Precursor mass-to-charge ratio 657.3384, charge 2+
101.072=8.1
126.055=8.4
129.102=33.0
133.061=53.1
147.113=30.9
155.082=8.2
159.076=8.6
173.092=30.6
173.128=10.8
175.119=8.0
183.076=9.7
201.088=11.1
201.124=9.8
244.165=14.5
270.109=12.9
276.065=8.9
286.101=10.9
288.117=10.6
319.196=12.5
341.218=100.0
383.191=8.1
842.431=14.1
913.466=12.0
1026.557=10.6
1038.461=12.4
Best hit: EASLAGSQTQPPK
Chance of being right: 0.99
PTMs: none
Chemical formula: C55H92N16O21
Theoretical neutral mass: 1312.6623 Da
Precursor error: -0.0 ppm
Intensity explained: 73%
Bond coverage: 7 of 12
Source protein: GBF-interacting protein 1 N-terminal domain-containing protein (LOC100803908, I1KSL3)
Protein's organism: Glycine max
Fragment annotation: y3 = 341.22, y1-H2O = 129.10, y1 = 147.11, a2 = 173.09, y2 = 244.17, y8 = 842.43, b3-H2O = 270.11, y9 = 913.47, b2 = 201.09, int SL-CO = 173.13, y10 = 1026.56, b3 = 288.12, int SL = 201.12, b2-H2O = 183.08, int AS = 159.08, b4-H2O = 383.19, Q immonium = 101.07

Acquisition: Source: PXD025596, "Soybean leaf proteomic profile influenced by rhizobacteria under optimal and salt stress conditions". The sample was taken from Glycine max. Sample details: material: leaf; setting: growth chamber, vermiculite; time: 28 days after planting. Cleavage enzyme: trypsin. Acquisition was done on Q Exactive HF.